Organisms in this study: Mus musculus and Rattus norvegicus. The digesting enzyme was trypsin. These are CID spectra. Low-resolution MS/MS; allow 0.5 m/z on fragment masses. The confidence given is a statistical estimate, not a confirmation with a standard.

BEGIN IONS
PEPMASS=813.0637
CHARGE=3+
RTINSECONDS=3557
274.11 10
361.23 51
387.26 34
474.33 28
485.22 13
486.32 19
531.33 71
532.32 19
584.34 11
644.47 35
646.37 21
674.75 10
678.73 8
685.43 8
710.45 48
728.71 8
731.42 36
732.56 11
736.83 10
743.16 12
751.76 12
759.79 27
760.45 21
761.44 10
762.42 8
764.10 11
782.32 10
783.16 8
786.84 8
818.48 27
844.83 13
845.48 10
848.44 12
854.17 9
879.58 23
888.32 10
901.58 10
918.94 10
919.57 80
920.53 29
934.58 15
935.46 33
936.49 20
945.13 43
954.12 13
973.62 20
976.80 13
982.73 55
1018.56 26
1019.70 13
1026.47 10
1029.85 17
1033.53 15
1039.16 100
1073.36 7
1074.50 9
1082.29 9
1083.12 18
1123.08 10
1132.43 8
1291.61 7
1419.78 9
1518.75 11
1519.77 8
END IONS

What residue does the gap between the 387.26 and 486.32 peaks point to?
They sit 99.06 apart, and that matches valine (V) (residue mass 99.07).

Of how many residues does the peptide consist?
Residue count: 24.

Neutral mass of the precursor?
The calculation (m/z − 1.00728) × 3 returns 2436.169 Da.

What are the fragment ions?
274.11 y2+, 361.23 y3+, 387.26 b3+, 474.33 y4+, 486.32 b4+, 531.33 y5+, 532.32 y5+ iso1, 644.47 y6+, 646.37 b5+, 674.75 b13++, 710.45 b14++, 731.42 y7+, 732.56 y7+ iso1, 759.79 b15++, 818.48 y8+, 848.44 b7+, 854.17 b17++, 901.58 y9-H2O+, 919.57 y9+, 920.53 y9+ iso1, 935.46 b8+, 936.49 b8+ iso1, 945.13 b19-H2O++, 954.12 b19++, 973.62 b20-H2O++, 976.80 y20++, 982.73 b20++, 1018.56 y10+, 1019.70 y10+ iso1, 1026.47 y21++, 1039.16 b21++, 1073.36 b22-H2O++, 1123.08 b23-H2O++ or y23-H2O++, 1132.43 y23++ or b23++, 1291.61 b12+, 1518.75 b15+, 1519.77 b15+ iso1

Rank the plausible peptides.
C(+71.04)LVVC(+57.02)DSSPSGDGAVTSSLGISVR
Probability correct: 85%

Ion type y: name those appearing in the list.
y2, y3, y4, y5, y6, y7, y8, y9, y10, y20 and y21.

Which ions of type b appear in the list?
b3, b4, b5, b7, b8, b12, b13, b14, b15, b17, b19, b20 and b21.

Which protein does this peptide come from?
Cerebellin-2 (Cbln2, Q8BGU2, Mus musculus), residues 64 to 87 (not unique: other genes encoding it, 1).